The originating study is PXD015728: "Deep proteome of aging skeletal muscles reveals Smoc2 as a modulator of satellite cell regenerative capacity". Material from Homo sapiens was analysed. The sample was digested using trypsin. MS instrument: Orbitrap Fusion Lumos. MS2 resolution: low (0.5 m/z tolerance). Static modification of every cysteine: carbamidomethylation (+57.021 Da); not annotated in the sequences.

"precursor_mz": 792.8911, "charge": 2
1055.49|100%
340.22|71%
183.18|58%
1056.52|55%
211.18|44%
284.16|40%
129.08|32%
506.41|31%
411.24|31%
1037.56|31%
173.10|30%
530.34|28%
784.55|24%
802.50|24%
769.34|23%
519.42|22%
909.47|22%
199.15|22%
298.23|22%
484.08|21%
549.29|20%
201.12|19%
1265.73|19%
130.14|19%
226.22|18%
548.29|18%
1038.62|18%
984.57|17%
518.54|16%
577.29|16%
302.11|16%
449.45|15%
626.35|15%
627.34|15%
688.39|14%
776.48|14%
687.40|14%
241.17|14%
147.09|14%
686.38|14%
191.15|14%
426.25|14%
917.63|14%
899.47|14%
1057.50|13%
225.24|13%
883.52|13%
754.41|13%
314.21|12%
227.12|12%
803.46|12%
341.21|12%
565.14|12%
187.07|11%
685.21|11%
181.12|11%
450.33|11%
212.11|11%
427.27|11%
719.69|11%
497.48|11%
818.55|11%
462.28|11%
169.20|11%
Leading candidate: KPAEQAEETAPIEAT
Reliability: confident
Competing matches: -
Mods: none
Molecular formula: C67H109N17O27
Calculated monoisotopic mass: 1583.7679 Da
Explained intensity: 29%
Bonds covered: 8 of 14
Observed mass: 1583.768 Da
Cleavage: one end was not made by the enzyme
Residues the ladder does not order: K1-P2, A3-E4, Q5-E7, P11-I12, A14-T15
Explained peaks: 191.15 is y2, 530.34 is y5, 226.22 is b2, 426.25 is b4, 754.41 is b7, 883.52 is b8, 984.57 is b9, 1055.49 is b10, 1265.73 is b12, 173.10 is y2-H2O, 302.11 is y3-H2O, 1037.56 is b10-H2O, 1038.62 is b10-H2O isotope, 1056.52 is b10 isotope